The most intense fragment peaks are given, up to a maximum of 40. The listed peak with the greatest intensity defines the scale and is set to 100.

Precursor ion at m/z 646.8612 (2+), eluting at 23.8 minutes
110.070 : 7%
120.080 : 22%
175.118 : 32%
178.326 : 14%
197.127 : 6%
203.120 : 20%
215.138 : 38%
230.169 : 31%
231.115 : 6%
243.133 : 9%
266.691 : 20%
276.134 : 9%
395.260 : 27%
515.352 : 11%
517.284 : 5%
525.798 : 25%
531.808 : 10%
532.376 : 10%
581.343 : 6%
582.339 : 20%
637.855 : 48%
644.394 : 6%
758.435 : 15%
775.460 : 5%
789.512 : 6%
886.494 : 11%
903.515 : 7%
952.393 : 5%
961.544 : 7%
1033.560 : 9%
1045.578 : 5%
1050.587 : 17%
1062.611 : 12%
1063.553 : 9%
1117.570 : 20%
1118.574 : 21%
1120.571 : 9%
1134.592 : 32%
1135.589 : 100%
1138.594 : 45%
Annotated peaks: y1 at 175.118, y2 at 532.376, y4 at 775.460, y5 at 903.515, y6 at 1050.587, y6²⁺ at 525.798, y7²⁺ at 582.339, b2 at 243.133, y2-NH3 at 515.352, y3-NH3 at 644.394, y4-NH3 at 758.435, y5-NH3 at 886.494, y6-NH3 at 1033.560, y6-NH3²⁺ at 517.284, a2 at 215.138, p-H2O²⁺ at 637.855, internal-FQ at 276.134, immonium F at 120.080, tag ion at 230.169
Candidates, best first:
* EIFQNEK(+229.16)R (99%)
Modifications: a TMT 6/10/11-plex tag on K7; Calculated monoisotopic mass: 1291.7087 Da

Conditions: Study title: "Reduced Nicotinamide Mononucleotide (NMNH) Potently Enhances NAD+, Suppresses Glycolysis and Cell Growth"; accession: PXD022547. Derived from Homo sapiens. Experimental condition: material: cultured cells. Proteins were proteolysed with trypsin. Recorded with HCD fragmentation (instrument: Orbitrap Fusion Lumos).